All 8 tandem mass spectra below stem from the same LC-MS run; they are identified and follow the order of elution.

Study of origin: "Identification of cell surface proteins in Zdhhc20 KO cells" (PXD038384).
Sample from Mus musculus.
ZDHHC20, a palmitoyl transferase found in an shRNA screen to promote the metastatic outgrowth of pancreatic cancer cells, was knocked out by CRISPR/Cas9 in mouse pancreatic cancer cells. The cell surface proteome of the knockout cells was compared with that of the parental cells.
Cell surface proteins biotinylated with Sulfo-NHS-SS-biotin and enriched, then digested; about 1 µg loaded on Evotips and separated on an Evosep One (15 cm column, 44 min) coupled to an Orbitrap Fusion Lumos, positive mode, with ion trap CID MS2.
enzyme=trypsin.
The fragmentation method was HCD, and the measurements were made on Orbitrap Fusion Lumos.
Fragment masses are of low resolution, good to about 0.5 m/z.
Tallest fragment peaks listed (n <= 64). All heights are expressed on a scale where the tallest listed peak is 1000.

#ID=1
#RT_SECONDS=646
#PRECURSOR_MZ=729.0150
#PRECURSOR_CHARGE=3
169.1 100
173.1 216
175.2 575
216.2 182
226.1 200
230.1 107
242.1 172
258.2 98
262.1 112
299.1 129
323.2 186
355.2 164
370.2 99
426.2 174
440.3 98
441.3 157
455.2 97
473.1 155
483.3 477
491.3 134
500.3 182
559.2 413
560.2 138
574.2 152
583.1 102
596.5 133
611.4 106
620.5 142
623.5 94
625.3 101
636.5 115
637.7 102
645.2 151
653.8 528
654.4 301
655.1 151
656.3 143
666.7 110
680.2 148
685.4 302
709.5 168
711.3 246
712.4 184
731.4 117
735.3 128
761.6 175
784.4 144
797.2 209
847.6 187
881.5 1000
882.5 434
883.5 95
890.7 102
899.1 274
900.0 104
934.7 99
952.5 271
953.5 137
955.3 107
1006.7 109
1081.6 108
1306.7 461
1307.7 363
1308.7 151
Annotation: 262.1 (y2 +DK) | 559.2 (y5 +PAE) | 784.4 (y7 +PK) | 881.5 (y8 +P) | 441.3 (y8++) | 952.5 (y9 +A) | 1081.6 (y10 +E) | 1306.7 (y12 +PQ) | 653.8 (y12++) | 761.6 (y14++ +SQ) | 797.2 (y15++ +A) | 847.6 (y16++ +T) | 899.1 (y17++ +C) | 934.7 (y18++ +A) | 623.5 (y18+++) | 1006.7 (y20++ +SG) | 173.1 (b2 +AT) | 491.3 (b6) | 242.1 (b3-H2O) | 299.1 (b4-H2O) | 370.2 (b5-H2O) | 574.2 (b7-H2O) | 560.2 (y5 isotope) | 882.5 (y8 isotope) | 953.5 (y9 isotope) | 1307.7 (y12 isotope)
Hits:
1. ATSGACTASQPQEAPPKPAEDK as its M+1 isotope [0.99]

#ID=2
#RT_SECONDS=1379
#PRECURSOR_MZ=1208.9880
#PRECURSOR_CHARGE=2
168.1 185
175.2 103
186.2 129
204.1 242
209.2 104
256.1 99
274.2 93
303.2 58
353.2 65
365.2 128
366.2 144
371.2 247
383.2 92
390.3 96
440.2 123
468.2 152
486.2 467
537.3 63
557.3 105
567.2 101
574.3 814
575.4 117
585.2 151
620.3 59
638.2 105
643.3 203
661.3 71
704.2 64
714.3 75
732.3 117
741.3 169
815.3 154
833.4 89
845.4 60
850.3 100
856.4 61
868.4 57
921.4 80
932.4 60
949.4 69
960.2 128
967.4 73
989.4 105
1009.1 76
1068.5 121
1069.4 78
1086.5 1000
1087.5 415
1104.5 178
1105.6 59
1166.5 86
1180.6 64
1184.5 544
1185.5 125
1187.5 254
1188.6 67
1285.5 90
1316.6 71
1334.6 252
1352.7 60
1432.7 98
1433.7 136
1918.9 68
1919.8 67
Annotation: 175.2 (y1 +R) | 303.2 (y2 +Q) | 390.3 (y3 +S) | 574.3 (y5 +PS) | 741.3 (y6 +S[+79.9663]) | 856.4 (y7 +D) | 1184.5 (y11) | 1285.5 (y12 +T) | 1432.7 (y13 +F) | 1009.1 (y19++) | 557.3 (y5-NH3) | 845.4 (y8-H3PO4) | 932.4 (y9-H3PO4) | 989.4 (y10-H3PO4) | 1086.5 (y11-H3PO4) | 1166.5 (y11-H2O) | 1187.5 (y12-H3PO4) | 1334.6 (y13-H3PO4) | 1433.7 (y14-H3PO4) | 1918.9 (y19-H3PO4) | 209.2 (b2-H2O) | 383.2 (b4-H2O) | 537.3 (b6-H2O) | 638.2 (b7-H2O) | 868.4 (b9-H2O) | 967.4 (b10-H2O) | 1104.5 (a11) | 643.3 (y6-H3PO4 or y12++) | 960.2 (y19-H3PO4++ or y18++) | 575.4 (y5 isotope) | 1185.5 (y11 isotope) | 1188.6 (y12-H3PO4 isotope)
Hits:
1. EPSSPGTDDVFTPGSSDS[+79.9663]PSSQR [0.90]
2. EPSSPGTDDVFTPGSS[+79.9663]DSPSSQR [0.05]
The site of the modification is ambiguous.

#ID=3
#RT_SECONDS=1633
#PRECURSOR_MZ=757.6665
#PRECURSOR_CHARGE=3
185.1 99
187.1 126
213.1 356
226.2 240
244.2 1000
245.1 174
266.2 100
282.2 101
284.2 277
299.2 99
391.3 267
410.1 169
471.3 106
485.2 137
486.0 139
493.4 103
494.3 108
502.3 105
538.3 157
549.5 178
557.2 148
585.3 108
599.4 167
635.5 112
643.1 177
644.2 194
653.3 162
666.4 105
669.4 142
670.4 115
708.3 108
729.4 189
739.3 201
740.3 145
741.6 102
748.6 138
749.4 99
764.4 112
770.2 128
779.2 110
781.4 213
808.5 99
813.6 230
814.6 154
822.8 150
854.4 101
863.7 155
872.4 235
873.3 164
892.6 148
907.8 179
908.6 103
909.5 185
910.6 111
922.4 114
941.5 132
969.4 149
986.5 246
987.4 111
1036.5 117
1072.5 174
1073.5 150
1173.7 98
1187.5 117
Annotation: 244.2 (y2 +PK) | 391.3 (y3 +F) | 538.3 (y4 +F) | 653.3 (y5 +D) | 781.4 (y6 +Q) | 909.5 (y7 +Q) | 1072.5 (y8 +Y) | 1187.5 (y9 +D) | 643.1 (y10++ +P) | 282.2 (b3 +GSH) | 410.1 (b4 +Q) | 557.2 (b5 +M[+15.9949]) | 644.2 (b6 +S) | 872.4 (b8 +LD) | 986.5 (b9 +N) | 764.4 (y6-NH3) | 739.3 (b7-H2O) | 873.3 (b8 isotope) | 910.6 (y7 isotope) | 987.4 (b9 isotope) | 1073.5 (y8 isotope)
Hits:
1. GSHQM[+15.9949]SLDNPDYQQDFFPK as its M+1 isotope [0.98]

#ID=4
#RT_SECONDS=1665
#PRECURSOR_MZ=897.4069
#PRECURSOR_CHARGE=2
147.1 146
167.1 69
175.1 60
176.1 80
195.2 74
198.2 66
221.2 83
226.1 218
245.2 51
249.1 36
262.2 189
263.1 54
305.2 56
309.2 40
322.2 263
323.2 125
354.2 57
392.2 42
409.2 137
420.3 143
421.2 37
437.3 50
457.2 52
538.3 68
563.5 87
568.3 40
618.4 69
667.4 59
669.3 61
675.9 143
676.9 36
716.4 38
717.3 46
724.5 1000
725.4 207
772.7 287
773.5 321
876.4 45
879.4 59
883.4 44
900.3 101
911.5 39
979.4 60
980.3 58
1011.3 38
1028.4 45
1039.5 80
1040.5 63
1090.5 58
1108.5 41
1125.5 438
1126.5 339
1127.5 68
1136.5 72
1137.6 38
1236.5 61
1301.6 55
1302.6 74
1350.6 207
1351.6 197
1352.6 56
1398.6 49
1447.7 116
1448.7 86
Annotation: 147.1 (y1 +K) | 262.2 (y2 +D) | 409.2 (y3 +F) | 538.3 (y4 +E) | 669.3 (y5 +M) | 900.3 (y7 +QC) | 1028.4 (y8 +Q) | 1125.5 (y9 +P) | 563.5 (y9++) | 1350.6 (y11 +PQ) | 675.9 (y11++) | 1447.7 (y12 +P) | 724.5 (y12++) | 772.7 (y13++ +P) | 249.1 (b2 +FT) | 245.2 (y2-NH3) | 392.2 (y3-NH3) | 883.4 (y7-NH3) | 1011.3 (y8-NH3) | 1108.5 (y9-NH3) | 1236.5 (y10-NH3) | 876.4 (b8-NH3) | 221.2 (a2) | 1126.5 (y9 isotope) | 1351.6 (y11 isotope) | 1448.7 (y12 isotope)
Hits:
1. FTPPPQPQQCMEFDK as its M+1 isotope [0.99]

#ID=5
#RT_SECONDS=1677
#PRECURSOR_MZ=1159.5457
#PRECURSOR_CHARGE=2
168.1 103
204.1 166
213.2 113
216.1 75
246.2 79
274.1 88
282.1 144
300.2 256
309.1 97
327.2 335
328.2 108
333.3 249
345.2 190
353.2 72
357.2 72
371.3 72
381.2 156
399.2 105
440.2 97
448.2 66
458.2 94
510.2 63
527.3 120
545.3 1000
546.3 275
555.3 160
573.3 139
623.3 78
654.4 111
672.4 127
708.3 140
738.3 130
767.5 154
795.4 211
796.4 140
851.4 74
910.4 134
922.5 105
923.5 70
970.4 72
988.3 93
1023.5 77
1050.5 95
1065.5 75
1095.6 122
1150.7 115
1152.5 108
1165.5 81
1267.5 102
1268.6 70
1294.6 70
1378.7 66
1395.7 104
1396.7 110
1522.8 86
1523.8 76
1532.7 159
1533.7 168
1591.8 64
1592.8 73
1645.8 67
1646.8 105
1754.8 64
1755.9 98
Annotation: 246.2 (y2 +VK) | 333.3 (y3 +S) | 448.2 (y4 +D) | 545.3 (y5 +P) | 708.3 (y6 +Y) | 795.4 (y7 +S) | 910.4 (y8 +D) | 1023.5 (y9 +L) | 1152.5 (y10 +E) | 1267.5 (y11 +D) | 1395.7 (y12 +Q) | 1532.7 (y13 +H) | 1645.8 (y14 +L) | 345.2 (b3 +ESQ) | 458.2 (b4 +I) | 573.3 (b5 +D) | 672.4 (b6 +V) | 922.5 (b8 +LH) | 1050.5 (b9 +Q) | 1165.5 (b10 +D) | 1294.6 (b11 +E) | 1522.8 (b13 +LD) | 527.3 (y5-H2O) | 1378.7 (y12-NH3) | 327.2 (b3-H2O) | 440.2 (b4-H2O) | 555.3 (b5-H2O) | 654.4 (b6-H2O) | 767.5 (b7-H2O) | 1591.8 (b14-H2O) | 1592.8 (b14-NH3) | 1754.8 (b15-H2O) | 1755.9 (b15-NH3) | 546.3 (y5 isotope) | 796.4 (y7 isotope) | 923.5 (b8 isotope) | 1268.6 (y11 isotope) | 1396.7 (y12 isotope) | 1523.8 (b13 isotope) | 1533.7 (y13 isotope)
Hits:
1. ESQIDVLHQDELDSYPDSVK as its M+1 isotope [0.99]

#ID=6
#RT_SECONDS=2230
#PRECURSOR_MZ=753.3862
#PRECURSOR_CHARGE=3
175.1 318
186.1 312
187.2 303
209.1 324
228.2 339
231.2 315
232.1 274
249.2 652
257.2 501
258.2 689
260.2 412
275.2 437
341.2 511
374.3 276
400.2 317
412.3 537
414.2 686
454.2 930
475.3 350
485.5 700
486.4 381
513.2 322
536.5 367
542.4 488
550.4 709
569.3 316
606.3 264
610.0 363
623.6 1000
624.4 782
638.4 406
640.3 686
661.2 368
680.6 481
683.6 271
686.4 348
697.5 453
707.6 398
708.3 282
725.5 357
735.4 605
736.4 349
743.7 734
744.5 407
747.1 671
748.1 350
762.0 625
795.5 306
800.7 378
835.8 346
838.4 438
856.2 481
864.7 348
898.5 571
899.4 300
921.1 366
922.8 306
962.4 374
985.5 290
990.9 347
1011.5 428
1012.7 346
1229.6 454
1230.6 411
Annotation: 275.2 (y2 +QK) | 374.3 (y3 +V) | 475.3 (y4 +T) | 735.4 (y6 +FL) | 898.5 (y7 +Y) | 1011.5 (y8 +I) | 922.8 (y15++) | 990.9 (y16++ +H) | 414.2 (b3 +YIH) | 962.4 (b8) | 550.4 (b9++ +H) | 680.6 (b11++ +FI) | 762.0 (b12++ +Y) | 257.2 (y2-H2O) | 249.2 (a2) | 747.1 (p-H2O+++) | 736.4 (y6 isotope) | 899.4 (y7 isotope) | 1012.7 (y8 isotope)
Hits:
1. YIHAFESNHFIYFLTVQK as its M+1 isotope [0.99]

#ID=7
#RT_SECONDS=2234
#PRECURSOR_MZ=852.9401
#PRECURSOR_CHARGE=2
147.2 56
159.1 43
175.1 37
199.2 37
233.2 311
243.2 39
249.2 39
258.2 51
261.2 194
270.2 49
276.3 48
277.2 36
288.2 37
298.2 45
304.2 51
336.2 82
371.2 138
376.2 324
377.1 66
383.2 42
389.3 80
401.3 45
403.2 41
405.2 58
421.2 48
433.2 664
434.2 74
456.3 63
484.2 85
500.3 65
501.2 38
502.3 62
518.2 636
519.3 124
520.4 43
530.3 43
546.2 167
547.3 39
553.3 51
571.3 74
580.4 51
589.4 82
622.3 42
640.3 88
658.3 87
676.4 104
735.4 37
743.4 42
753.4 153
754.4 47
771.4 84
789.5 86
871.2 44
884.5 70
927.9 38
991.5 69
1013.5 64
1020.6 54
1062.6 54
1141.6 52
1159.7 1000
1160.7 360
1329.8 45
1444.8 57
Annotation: 147.2 (y1 +K) | 276.3 (y2 +E) | 389.3 (y3 +L) | 502.3 (y4 +I) | 589.4 (y5 +S) | 676.4 (y6 +S) | 789.5 (y7 +I) | 991.5 (y9 +SD) | 1062.6 (y10 +A) | 1159.7 (y11 +P) | 580.4 (y11++) | 1329.8 (y13 +GI) | 1444.8 (y14 +D) | 261.2 (b2 +PY) | 376.2 (b3 +D) | 433.2 (b4 +G) | 546.2 (b5 +I) | 258.2 (y2-H2O) | 371.2 (y3-H2O) | 484.2 (y4-H2O) | 658.3 (y6-H2O) | 1141.6 (y11-H2O) | 243.2 (b2-H2O) | 233.2 (a2) | 405.2 (a4) | 518.2 (a5) | 377.1 (b3 isotope) | 434.2 (b4 isotope) | 547.3 (b5 isotope) | 1160.7 (y11 isotope)
Hits:
1. PYDGIPASDISSILEK [0.99]

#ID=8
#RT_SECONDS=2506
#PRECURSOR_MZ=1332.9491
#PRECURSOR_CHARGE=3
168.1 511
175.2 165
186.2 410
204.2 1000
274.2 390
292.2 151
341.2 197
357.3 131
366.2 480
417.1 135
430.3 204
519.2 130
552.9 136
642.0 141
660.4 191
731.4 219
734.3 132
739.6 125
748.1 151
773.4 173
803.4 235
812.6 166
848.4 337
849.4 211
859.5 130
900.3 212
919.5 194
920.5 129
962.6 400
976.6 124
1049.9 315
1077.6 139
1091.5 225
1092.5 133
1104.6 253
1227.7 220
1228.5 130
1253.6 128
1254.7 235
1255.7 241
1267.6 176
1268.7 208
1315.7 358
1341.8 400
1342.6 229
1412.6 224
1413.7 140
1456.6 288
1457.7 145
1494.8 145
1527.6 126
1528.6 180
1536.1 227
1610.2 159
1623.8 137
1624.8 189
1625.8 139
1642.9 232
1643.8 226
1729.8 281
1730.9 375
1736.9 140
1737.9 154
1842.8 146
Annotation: 175.2 (y1 +R) | 430.3 (y4 +AAL) | 660.4 (y6 +TE) | 731.4 (y7 +A) | 366.2 (y7++) | 859.5 (y8 +Q) | 962.6 (y9 +C) | 1091.5 (y10 +E) | 1254.7 (y11 +Y) | 1341.8 (y12 +S) | 1412.6 (y13 +A) | 1527.6 (y14 +D) | 1642.9 (y15 +D) | 1729.8 (y16 +S) | 1842.8 (y17 +L) | 848.4 (b8) | 919.5 (b9 +A) | 976.6 (b10 +G) | 1104.6 (b11 +Q) | 552.9 (b11++) | 1267.6 (b12 +Y) | 1494.8 (b14 +NL) | 748.1 (b14++) | 1623.8 (b15 +E) | 812.6 (b15++) | 1736.9 (b16 +I) | 341.2 (y3-H2O) | 292.2 (a2) | 849.4 (b8 isotope) | 920.5 (b9 isotope) | 1092.5 (y10 isotope) | 1342.6 (y12 isotope) | 1413.7 (y13 isotope) | 1643.8 (y15 isotope) | 1737.9 (b16 isotope)
Hits:
1. YRVVGSADAGQYNLEITDAELSDDASYECQATEAALR as its M+2 isotope [0.98]